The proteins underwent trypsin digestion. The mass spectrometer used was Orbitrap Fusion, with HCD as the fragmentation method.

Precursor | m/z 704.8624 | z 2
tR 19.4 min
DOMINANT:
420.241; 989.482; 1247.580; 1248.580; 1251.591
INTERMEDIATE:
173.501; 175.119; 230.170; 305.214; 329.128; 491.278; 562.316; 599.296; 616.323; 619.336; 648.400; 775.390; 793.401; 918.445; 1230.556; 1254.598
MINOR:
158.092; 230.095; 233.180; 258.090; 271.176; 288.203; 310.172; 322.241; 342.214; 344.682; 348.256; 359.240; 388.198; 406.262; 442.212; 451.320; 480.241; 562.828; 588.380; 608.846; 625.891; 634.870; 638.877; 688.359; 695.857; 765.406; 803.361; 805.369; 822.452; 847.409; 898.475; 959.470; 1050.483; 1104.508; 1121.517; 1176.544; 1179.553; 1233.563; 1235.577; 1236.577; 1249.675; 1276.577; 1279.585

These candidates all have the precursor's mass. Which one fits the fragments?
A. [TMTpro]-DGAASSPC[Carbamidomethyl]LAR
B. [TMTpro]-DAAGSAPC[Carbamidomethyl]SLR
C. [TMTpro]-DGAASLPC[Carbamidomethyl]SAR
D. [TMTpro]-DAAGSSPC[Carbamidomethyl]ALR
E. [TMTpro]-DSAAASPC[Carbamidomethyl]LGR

Choice D, [TMTpro]-DAAGSSPC[Carbamidomethyl]ALR. Ion matches (b and y): 8 for A, 10 for B, 4 for C, 14 for D and 3 for E.

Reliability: 99%
What each peak is:
158.09,y1-NH3+
175.12,y1+
230.10,PC[Carbamidomethyl]-CO internal
258.09,PC[Carbamidomethyl] internal
271.18,y2-NH3+
288.20,y2+
305.21,tag ion
329.13,PC[Carbamidomethyl]A internal
342.21,y3-NH3+
359.24,y3+
420.24,b1+
442.21,PC[Carbamidomethyl]AL internal
491.28,b2+
562.32,b3+
599.30,y5-NH3+
616.32,y5+
619.34,b4+
688.36,b5-H2O+
695.86,precursor-H2O++
765.41,a6+
775.39,b6-H2O+
793.40,b6+
847.41,y8+
918.45,y9+
989.48,y10+
1050.48,b8+
1121.52,b9+